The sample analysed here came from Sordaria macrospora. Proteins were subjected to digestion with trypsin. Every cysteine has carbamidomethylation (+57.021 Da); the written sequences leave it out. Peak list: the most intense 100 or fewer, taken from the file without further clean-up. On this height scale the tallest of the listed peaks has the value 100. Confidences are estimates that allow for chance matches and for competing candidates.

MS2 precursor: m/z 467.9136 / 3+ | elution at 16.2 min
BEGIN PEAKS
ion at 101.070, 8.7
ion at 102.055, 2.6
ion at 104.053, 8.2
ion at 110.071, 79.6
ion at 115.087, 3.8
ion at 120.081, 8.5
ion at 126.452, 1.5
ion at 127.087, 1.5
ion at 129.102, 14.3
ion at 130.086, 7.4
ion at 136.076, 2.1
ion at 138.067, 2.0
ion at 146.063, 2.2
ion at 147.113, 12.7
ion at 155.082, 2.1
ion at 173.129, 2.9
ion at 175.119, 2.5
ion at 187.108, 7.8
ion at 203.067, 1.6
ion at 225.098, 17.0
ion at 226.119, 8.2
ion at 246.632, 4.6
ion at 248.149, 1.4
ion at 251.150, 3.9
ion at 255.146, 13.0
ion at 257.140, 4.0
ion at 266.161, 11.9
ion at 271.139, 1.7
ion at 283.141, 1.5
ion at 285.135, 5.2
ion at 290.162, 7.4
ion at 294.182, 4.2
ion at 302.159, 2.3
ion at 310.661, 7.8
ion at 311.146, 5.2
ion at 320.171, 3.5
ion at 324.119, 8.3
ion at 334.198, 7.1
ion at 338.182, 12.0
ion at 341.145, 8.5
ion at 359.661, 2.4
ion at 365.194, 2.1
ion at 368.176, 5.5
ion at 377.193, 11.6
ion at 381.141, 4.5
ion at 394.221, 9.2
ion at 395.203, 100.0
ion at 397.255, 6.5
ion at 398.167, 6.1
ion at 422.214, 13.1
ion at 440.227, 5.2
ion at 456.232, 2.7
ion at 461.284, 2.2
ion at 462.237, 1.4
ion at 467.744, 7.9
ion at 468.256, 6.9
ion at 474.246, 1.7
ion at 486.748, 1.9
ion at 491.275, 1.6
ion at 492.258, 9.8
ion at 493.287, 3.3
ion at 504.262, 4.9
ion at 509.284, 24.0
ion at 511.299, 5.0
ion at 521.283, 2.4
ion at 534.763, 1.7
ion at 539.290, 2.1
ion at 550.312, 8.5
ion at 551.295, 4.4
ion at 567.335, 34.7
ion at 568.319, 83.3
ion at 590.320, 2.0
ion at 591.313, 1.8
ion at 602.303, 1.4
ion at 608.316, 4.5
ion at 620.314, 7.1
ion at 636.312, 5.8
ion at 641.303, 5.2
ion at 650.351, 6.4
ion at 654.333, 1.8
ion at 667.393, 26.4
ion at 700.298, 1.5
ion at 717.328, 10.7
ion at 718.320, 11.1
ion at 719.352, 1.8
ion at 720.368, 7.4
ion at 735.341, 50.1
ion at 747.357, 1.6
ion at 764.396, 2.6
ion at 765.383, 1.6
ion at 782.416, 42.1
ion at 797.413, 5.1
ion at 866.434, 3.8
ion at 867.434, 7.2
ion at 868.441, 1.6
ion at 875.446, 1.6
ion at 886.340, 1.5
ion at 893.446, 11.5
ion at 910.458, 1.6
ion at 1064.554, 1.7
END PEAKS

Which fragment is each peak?
immonium Q: 101.070
immonium H: 110.071
internal GP-CO: 127.087
y1-H2O: 129.102
y1-NH3: 130.086
y1: 147.113
internal GP: 155.082
b2: 225.098
internal PQ: 226.119
b5^2: 246.632
internal LH: 251.150
y2-H2O: 266.161
internal VGN: 271.139
internal GPQ: 283.141
b6^2: 310.661
b3-H2O: 320.171
y6^2: 334.198
b3: 338.182
internal PQD: 341.145
b7-NH3^2: 359.661
internal NLH: 365.194
b7^2: 368.176
b4-H2O: 377.193
b4: 395.203
y3: 397.255
internal GPQD: 398.167
internal GNLH: 422.214
precursor-NH3^3: 462.237
b5-H2O: 474.246
b5: 492.258
y4-H2O: 493.287
y9^2: 504.262
y4: 511.299
y5-NH3: 551.295
y5: 568.319
b6-H2O: 602.303
b6: 620.314
y6: 667.393
b7-H2O: 717.328
b7-NH3: 718.320
b7: 735.341
y7-NH3: 765.383
y7: 782.416
y8-NH3: 893.446
y10: 1064.554

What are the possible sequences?
#1 HSIGPQDVGNLHK 99%

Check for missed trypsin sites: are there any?
None were missed.

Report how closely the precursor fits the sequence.
Against the calculated m/z of 467.9126, the error is +2.1 ppm.